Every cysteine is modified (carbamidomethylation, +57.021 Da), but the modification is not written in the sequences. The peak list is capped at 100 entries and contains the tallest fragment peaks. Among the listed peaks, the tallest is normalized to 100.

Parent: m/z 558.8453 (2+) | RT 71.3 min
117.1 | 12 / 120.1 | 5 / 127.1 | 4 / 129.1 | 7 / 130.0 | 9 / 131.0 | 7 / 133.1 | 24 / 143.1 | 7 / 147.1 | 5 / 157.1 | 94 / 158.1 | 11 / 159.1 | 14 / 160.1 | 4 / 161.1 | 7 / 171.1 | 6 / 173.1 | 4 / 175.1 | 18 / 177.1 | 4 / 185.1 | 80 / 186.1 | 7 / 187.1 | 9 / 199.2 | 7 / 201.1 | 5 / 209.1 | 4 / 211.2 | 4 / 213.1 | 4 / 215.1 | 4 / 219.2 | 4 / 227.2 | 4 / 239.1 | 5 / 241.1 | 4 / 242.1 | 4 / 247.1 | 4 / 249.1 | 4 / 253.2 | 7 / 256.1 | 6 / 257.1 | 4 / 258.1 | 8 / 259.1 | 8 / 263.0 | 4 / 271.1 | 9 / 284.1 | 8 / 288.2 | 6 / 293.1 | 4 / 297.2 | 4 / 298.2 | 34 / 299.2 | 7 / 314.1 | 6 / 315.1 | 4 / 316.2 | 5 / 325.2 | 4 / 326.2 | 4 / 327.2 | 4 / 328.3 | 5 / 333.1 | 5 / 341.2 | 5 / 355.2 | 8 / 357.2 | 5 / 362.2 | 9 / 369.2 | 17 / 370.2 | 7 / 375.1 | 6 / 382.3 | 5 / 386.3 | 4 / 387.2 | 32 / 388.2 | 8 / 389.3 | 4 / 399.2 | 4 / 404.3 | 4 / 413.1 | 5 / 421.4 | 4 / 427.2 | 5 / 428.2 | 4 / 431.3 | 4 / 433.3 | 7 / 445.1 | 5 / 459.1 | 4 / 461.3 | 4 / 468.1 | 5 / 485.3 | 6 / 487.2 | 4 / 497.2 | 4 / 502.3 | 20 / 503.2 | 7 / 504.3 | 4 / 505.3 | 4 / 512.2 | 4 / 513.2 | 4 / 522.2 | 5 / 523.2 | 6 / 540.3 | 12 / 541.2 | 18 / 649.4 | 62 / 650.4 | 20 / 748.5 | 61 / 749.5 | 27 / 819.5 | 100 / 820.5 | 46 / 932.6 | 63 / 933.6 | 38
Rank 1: AIIAVFDVLR
Conf.: 99%
Modified residues: none; Chemical formula: C53H89N13O13; Mass error: +5.2 ppm; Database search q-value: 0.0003; Protein: methionine--tRNA ligase (Tb10.70.6470, Q38C91)
Identified fragments: imm(F) at 120.1 | a2 or y1-H2O at 157.1 | y1 at 175.1 | b2 at 185.1 | y2-NH3 at 271.1 | y2 at 288.2 | b3 at 298.2 | a4 at 341.2 | b4 at 369.2 | y3 at 387.2 | y3 13C at 388.2 | y4-NH3 at 485.3 | y4 at 502.3 | y4 13C at 503.2 | y5 at 649.4 | y5 13C at 650.4 | y6 at 748.5 | y6 13C at 749.5 | y7 at 819.5 | y7 13C at 820.5 | y8 at 932.6 | y8 13C at 933.6

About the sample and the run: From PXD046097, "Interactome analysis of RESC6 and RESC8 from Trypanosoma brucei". Sample: Trypanosoma brucei. Conditions of this sample: strain: procyclic form 29-13; material: mitochondrial extract; extract: streptavidin pulldown of biotinylated proteins; genotype: RESC6-TurboID, RESC14 RNAi. Digestion protease: trypsin. The spectra come from Orbitrap Fusion Lumos, and fragmentation was by HCD. Fragment tolerance: 0.5 m/z.